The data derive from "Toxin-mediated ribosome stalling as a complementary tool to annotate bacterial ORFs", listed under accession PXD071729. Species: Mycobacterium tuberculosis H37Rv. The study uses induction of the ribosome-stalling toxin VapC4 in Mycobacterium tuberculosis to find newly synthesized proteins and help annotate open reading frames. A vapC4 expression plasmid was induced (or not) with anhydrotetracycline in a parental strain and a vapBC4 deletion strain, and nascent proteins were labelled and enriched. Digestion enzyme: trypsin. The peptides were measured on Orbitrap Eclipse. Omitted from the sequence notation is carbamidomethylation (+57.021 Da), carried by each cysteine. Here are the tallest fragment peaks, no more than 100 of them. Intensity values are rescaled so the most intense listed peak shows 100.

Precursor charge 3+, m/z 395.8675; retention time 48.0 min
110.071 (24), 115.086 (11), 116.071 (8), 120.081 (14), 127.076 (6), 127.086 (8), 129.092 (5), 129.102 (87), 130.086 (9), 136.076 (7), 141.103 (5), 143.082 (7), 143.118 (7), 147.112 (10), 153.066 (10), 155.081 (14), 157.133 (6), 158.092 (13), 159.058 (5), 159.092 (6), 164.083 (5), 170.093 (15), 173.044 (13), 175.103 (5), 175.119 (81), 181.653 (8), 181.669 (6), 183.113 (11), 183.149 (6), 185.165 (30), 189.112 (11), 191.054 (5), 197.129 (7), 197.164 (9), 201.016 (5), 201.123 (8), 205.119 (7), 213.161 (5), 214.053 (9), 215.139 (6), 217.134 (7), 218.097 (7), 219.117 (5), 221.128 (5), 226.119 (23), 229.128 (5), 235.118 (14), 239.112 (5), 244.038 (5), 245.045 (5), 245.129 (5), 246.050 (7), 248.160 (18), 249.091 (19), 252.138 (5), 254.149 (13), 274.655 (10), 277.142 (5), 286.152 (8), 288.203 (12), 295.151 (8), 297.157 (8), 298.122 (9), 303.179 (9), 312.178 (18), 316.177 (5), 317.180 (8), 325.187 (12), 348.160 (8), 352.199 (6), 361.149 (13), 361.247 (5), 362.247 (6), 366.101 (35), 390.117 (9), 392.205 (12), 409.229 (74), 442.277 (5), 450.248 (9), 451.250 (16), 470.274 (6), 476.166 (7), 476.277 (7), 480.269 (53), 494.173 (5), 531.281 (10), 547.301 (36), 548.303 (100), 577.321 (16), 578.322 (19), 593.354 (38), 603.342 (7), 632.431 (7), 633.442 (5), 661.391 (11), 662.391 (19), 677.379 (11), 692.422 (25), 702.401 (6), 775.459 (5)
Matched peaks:
175.119	y1+ +R
312.178	y2+ +H
409.229	y3+ +P
205.119	y3++
480.269	y4+ +A
593.354	y5+ +L
692.422	y6+ +V
494.173	b4+
158.092	y1-NH3+
295.151	y2-NH3+
392.205	y3-NH3+
775.459	y7-CH4SO+
476.166	b4-H2O+
218.097	a2+
348.160	internal TM(+15.99)V
110.071	immonium H
Assignment: NMTM(+15.99)VLAPHR
Probability correct: 80%
Lower-ranked matches: NM(+15.99)TMVLAPHR 20%